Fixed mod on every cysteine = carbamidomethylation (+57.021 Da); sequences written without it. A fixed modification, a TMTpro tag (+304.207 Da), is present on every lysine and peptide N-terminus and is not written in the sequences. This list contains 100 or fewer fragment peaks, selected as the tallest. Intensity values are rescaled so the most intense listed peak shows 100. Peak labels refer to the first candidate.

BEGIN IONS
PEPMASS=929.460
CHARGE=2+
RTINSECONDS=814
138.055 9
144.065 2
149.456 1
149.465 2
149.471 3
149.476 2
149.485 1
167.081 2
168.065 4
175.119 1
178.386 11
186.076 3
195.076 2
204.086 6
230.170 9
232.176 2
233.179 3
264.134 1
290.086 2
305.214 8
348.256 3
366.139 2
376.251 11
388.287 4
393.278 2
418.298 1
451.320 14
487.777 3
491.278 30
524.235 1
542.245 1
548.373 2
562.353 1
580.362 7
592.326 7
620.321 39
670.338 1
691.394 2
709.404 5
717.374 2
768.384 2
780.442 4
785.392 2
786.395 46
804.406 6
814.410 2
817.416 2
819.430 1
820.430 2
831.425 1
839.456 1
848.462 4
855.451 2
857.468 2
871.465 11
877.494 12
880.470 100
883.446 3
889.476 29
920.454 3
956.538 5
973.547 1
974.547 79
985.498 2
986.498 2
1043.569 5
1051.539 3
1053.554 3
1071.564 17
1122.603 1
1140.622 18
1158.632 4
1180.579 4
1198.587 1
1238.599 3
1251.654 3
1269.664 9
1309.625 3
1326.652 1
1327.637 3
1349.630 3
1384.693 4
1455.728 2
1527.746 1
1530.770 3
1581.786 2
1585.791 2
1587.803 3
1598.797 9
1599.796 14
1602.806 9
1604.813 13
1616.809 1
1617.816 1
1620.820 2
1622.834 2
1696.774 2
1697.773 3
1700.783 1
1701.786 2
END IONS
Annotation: 305.214 -> cleaved tag; 348.256 -> a1+; 376.251 -> b1+; 451.320 -> y1+; 487.777 -> y6++; 491.278 -> b2+; 524.235 -> int PPAEE; 562.353 -> y2-H2O+; 580.362 -> y2+; 592.326 -> a3+; 620.321 -> b3+; 691.394 -> y3-H2O+; 709.404 -> y3+; 717.374 -> b4+; 780.442 -> y4+; 786.395 -> b5-H3PO4+; 877.494 -> y5+; 880.470 -> precursor-H3PO4++; 883.446 -> b6-H3PO4+; 920.454 -> precursor-H2O++; 956.538 -> y6-H2O+; 974.547 -> y6+; 1043.569 -> y7-H3PO4+; 1051.539 -> b8-H3PO4+; 1140.622 -> y8-H3PO4+; 1180.579 -> b9-H3PO4+; 1238.599 -> y8+; 1269.664 -> y9-H3PO4+; 1309.625 -> b10-H3PO4+; 1349.630 -> y9-H2O+; 1384.693 -> y10-H3PO4+
Best hit: ADEPS[Phospho]PPAEEK
Est. probability: 0.99
Runners-up: none in contention
Modified residues: phosphorylation on S5; Matched intensity: 63%; Backbone bonds with an ion: 10 of 10; From protein: General transcription factor 3C polypeptide 4 (Gtf3c4, Q8BMQ2); Position in protein: 13-23; Order not fixed by the main ion series: none

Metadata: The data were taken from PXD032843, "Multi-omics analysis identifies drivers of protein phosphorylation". In terms of species, the sample is from Mus musculus. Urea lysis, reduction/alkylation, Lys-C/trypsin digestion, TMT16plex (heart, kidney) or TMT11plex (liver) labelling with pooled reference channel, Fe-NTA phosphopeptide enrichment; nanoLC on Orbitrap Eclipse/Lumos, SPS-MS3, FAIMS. Conditions of this sample: strain: Collaborative Cross strains (mixed in multiplex); material: kidney; treatment: fasted 6 hours; extract: Fe-NTA phosphopeptide enrichment; multiplexed samples: male and female mice of 58 Collaborative Cross strains plus pooled reference. The protease used was trypsin. Precursors were fragmented using HCD.